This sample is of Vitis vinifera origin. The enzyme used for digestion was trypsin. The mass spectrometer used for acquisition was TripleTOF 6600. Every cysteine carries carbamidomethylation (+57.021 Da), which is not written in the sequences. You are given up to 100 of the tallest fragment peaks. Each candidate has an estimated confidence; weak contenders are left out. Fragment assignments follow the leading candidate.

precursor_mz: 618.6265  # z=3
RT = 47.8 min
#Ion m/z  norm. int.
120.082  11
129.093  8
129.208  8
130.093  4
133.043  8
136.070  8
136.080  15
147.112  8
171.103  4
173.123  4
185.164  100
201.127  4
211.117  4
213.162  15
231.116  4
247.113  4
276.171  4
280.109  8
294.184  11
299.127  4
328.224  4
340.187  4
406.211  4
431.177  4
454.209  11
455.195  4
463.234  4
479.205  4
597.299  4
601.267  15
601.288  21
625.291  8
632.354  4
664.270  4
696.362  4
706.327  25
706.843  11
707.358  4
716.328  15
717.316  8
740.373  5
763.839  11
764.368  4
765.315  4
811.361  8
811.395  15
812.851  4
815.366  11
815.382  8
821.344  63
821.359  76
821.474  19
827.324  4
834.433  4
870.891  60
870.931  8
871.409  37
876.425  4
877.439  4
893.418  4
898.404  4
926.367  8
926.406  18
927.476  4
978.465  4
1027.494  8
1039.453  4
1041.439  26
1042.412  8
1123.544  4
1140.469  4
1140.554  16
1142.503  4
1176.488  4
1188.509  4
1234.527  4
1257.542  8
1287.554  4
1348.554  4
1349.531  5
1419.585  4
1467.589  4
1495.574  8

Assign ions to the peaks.
147.112: y1 +K, 294.184: y2 +F, 454.209: y3 +C, 601.288: y4 +F, 716.328: y5 +D, 815.382: y6 +V, 978.465: y7 +Y, 706.327: y10^2+ +YRN, 763.839: y11^2+ +D, 821.359: y12^2+ +D, 870.891: y13^2+ +V, 213.162: b2 +IV, 876.425: b7, 1039.453: b8 +Y, 276.171: y2-H2O, 812.851: y12-NH3^2+, 185.164: a2, 120.082: immonium F, 133.043: immonium C(cam), 877.439: b7 isotope

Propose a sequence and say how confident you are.
IVDDYRNYVDFCFK (confidence 99%)